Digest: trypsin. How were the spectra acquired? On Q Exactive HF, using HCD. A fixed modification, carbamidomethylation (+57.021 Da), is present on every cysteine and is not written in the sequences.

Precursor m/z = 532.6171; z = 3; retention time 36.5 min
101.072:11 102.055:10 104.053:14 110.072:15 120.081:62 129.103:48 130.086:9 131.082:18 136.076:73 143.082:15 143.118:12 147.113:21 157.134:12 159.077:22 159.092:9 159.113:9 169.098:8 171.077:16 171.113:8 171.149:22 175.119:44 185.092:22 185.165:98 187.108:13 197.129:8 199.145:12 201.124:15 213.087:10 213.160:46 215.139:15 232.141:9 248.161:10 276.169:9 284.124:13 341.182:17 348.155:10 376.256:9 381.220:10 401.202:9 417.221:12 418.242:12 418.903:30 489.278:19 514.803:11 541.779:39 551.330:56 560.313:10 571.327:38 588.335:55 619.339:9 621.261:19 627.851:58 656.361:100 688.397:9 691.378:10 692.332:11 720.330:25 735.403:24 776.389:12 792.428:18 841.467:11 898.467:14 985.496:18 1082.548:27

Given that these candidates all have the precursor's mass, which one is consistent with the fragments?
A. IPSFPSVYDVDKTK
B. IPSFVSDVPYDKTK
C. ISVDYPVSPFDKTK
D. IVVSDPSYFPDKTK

(D)

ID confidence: high
Matched peaks: Imm-F (120.081), y1-H2O (129.103), y1-NH3 (130.086), Imm-Y (136.076), y1 (147.113), a2 (185.165), b2 (213.160), y2 (248.161), internal-PDK (341.182), internal-PSY (348.155), y3 (376.256), internal-VVSD (401.202), y9++ (541.779), y5 (588.335), y6 (735.403), y7 (898.467), y8 (985.496), y9 (1082.548)